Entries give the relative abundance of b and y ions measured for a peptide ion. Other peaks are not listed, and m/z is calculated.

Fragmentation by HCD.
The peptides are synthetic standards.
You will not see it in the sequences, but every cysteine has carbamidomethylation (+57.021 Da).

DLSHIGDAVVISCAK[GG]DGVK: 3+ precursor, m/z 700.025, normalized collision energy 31
147.11 = 17 y1
229.12 = 10 b2
246.18 = 6 y2
303.20 = 7 y3
405.19 = 6 b8(2+)
418.23 = 9 y4
453.21 = 10 b4
454.73 = 7 b9(2+)
489.74 = 9 y8(2+)
546.28 = 14 y9(2+)
566.29 = 12 b5
660.37 = 16 y5
731.40 = 31 y6
738.34 = 12 b7
809.38 = 59 b8
891.44 = 30 y7
908.45 = 100 b9
978.47 = 93 y8
1007.52 = 63 b10
1091.55 = 39 y9
1190.62 = 9 y10

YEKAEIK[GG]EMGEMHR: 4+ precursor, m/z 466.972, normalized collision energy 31
156.59 = 6 y2(2+)
175.12 = 30 y1
222.11 = 20 y3(2+)
286.63 = 4 y4(2+)
293.11 = 18 b2
312.18 = 44 y2
315.14 = 13 y5(2+)
377.84 = 3 y8(3+)
380.67 = 20 y6(2+)
415.53 = 4 y9(3+)
421.21 = 4 b3
443.22 = 53 y3
445.19 = 11 y7(2+)
492.25 = 10 b4
524.93 = 20 y12(3+)
566.26 = 32 y8(2+)
567.94 = 7 y13(3+)
572.26 = 22 y4
621.29 = 28 b5
622.80 = 13 y9(2+)
629.28 = 100 y5
722.84 = 22 y11(2+)
734.37 = 15 b6
760.32 = 38 y6
889.37 = 27 y7

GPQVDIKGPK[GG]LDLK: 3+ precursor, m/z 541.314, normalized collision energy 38
147.11 = 59 y1
155.08 = 46 b2
260.20 = 83 y2
283.14 = 26 b3
375.22 = 11 y3
414.25 = 9 y6(2+)
488.31 = 13 y4
506.81 = 29 y8(2+)
563.35 = 12 y9(2+)
670.40 = 10 y11(2+)
730.45 = 7 y5
734.43 = 6 y12(2+)
738.41 = 16 b7
827.50 = 40 y6
884.52 = 100 y7
1012.61 = 31 y8
1125.70 = 7 y9
1240.73 = 6 y10

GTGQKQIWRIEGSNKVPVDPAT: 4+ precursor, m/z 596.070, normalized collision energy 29
120.07 = 44 y1
159.08 = 3 b2
191.10 = 5 y2
288.16 = 8 y3
344.16 = 2 b4
403.18 = 1 y4
452.25 = 2 b12(3+)
481.26 = 3 b13(3+)
528.29 = 3 b9(2+)
556.96 = 3 y15(3+)
561.97 = 2 b15(3+)
584.83 = 2 b10(2+)
594.66 = 2 y16(3+)
594.99 = 33 b16(3+)
599.30 = 2 y6
600.31 = 5 b6
627.34 = 8 b17(3+)
649.35 = 7 b11(2+)
660.37 = 14 b18(3+)
677.86 = 3 b12(2+)
680.04 = 2 y18(3+)
698.37 = 2 y7
698.71 = 100 b19(3+)
713.39 = 3 b7
721.38 = 9 b13(2+)
722.73 = 2 y19(3+)
731.06 = 5 b20(3+)
754.74 = 23 b21(3+)
778.40 = 17 b14(2+)
842.45 = 25 b15(2+)
891.98 = 22 b16(2+)
940.51 = 2 y9
990.04 = 1 b18(2+)
1047.56 = 1 b19(2+)

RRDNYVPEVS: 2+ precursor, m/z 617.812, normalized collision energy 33
106.05 = 2 y1
205.12 = 8 y2
313.21 = 4 b2
334.16 = 1 y3
353.17 = 11 b5(2+)
402.71 = 30 b6(2+)
428.24 = 8 b3
431.21 = 42 y4
451.24 = 9 b7(2+)
515.76 = 100 b8(2+)
530.28 = 4 y5
542.28 = 3 b4
565.29 = 28 b9(2+)
705.34 = 3 b5
804.41 = 18 b6
1030.51 = 5 b8
1078.52 = 1 y9

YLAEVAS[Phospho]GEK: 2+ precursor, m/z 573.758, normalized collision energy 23
147.11 = 4 y1
277.15 = 53 b2
333.18 = 3 y3
348.19 = 12 b3
435.68 = 2 y8(2+)
477.23 = 8 b4
492.23 = 3 y9(2+)
500.18 = 2 y4
571.21 = 9 y5
576.30 = 5 b5
670.28 = 14 y6
799.32 = 12 y7
870.36 = 100 y8
871.36 = 28 b8
983.44 = 7 y9

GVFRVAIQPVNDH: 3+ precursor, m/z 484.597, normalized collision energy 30
156.08 = 23 y1
157.10 = 7 b2
271.10 = 13 y2
291.14 = 24 y5(2+)
315.69 = 13 b6(2+)
372.23 = 3 b7(2+)
385.15 = 29 y3
460.27 = 8 b4
484.22 = 14 y4
559.34 = 6 b5
574.81 = 1 y10(2+)
581.27 = 100 y5
630.37 = 62 b6
648.35 = 11 y11(2+)
648.86 = 10 b12(2+)
743.46 = 56 b7
871.51 = 11 b8

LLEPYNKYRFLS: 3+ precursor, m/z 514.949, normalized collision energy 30
106.05 = 2 y1
219.13 = 1 y2
227.18 = 26 b2
356.22 = 3 b3
407.23 = 1 y6(2+)
464.26 = 5 y7(2+)
522.30 = 7 y4
545.79 = 8 y8(2+)
594.31 = 100 y9(2+)
658.84 = 28 y10(2+)
662.86 = 2 b10(2+)
685.37 = 17 y5
715.38 = 27 y11(2+)
813.46 = 6 y6
927.50 = 10 y7
1090.57 = 4 y8
1187.62 = 6 y9

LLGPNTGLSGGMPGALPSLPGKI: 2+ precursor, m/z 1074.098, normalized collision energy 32
227.18 = 3 b2
260.20 = 10 y2
284.20 = 2 b3
317.22 = 5 y3
414.27 = 100 y4
495.29 = 2 b5
527.36 = 8 y5
596.34 = 2 b6
614.39 = 3 y6
653.36 = 4 b7
711.44 = 72 y7
766.45 = 3 b8
824.52 = 11 y8
853.48 = 2 b9
932.50 = 3 y20(2+)
961.01 = 4 y21(2+)
1049.64 = 42 y11
1098.56 = 9 b12
1180.68 = 2 y12
1237.70 = 6 y13
1294.72 = 10 y14
1323.67 = 6 b15
1381.75 = 17 y15
1436.76 = 7 b16
1494.83 = 4 y16
1551.86 = 10 y17
1652.90 = 3 y18

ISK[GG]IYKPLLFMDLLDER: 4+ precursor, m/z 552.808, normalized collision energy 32
175.12 = 15 y1
201.12 = 18 b2
266.64 = 9 y4(2+)
304.16 = 93 y2
323.18 = 4 y5(2+)
419.19 = 100 y3
443.26 = 18 b3
472.78 = 1 b7(2+)
529.32 = 5 b8(2+)
532.27 = 94 y4
556.35 = 16 b4
585.87 = 15 b9(2+)
645.36 = 31 y5
659.40 = 21 b10(2+)
719.41 = 13 b5
724.92 = 3 b11(2+)
760.38 = 52 y6
782.43 = 18 b12(2+)
847.50 = 6 b6
891.42 = 12 y7
944.56 = 2 b7
1038.49 = 2 y8
1057.64 = 15 b8
1170.72 = 11 b9
1317.79 = 2 b10
1563.86 = 2 b12

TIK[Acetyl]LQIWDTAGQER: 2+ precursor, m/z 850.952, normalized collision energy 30
175.12 = 6 y1
215.14 = 8 b2
304.16 = 4 y2
385.24 = 72 b3
432.22 = 2 y3
489.24 = 15 y4
498.33 = 15 b4
560.28 = 10 y5
626.39 = 10 b5
661.33 = 30 y6
739.47 = 8 b6
743.89 = 7 y12(2+)
776.35 = 33 y7
962.43 = 100 y8
1075.52 = 61 y9
1203.58 = 60 y10
1316.66 = 50 y11
1486.76 = 12 y12